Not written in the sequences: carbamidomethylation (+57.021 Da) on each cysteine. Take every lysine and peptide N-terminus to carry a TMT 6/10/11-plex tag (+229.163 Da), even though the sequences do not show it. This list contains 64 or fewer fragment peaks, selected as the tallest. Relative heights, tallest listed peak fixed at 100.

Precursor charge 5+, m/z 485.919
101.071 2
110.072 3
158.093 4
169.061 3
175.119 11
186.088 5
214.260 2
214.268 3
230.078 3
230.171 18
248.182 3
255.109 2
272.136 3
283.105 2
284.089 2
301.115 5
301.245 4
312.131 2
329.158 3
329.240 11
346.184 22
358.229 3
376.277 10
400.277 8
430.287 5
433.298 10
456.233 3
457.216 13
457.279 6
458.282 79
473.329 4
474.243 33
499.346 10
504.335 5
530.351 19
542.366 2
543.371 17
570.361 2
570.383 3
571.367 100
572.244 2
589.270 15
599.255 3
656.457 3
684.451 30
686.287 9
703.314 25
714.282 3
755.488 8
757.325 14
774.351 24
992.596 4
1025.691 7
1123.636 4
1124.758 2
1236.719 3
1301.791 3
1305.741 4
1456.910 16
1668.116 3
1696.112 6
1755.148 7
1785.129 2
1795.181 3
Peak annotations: tag ion = 230.171; a1 = 301.245; b1 = 329.240; y1 = 376.277; b2 = 400.277; y2 = 433.298; b3 = 499.346; y3 = 530.351; b10 3+ = 542.366; b4 = 570.383; a11 = 1668.116; b11 = 1696.112; y11 = 1755.148; b12 = 1795.181
Suggested sequence: VAVATPAKKAAVTPGK
Estimated probability: 0.90
Elemental formula: C100[13C]16H201N23[15N]4O27; Theoretical neutral mass: 2424.5603 Da; Share of listed intensity explained: 18%; Bonds covered: 11 of 15; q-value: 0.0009; From protein: Nucleolin (NCL, P19338); Taxon: Homo sapiens; Order taken from the database: P6-A10

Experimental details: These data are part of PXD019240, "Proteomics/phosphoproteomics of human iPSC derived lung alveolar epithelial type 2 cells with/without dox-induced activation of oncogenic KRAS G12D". Sample: Homo sapiens. Experimental condition: strain: iPSC line with NKX2-1 GFP and SFTPC tdTomato reporters; material: iPSC-derived alveolar epithelial type 2 cells; genotype: doxycycline-inducible KRAS G12D in AAVS1; extract: whole proteome; tmt mix: doxycycline vs vehicle. The digestion used trypsin. Source instrument: Q Exactive HF-X. Where isotope peaks gave a fragment's charge, it was converted to its singly charged m/z.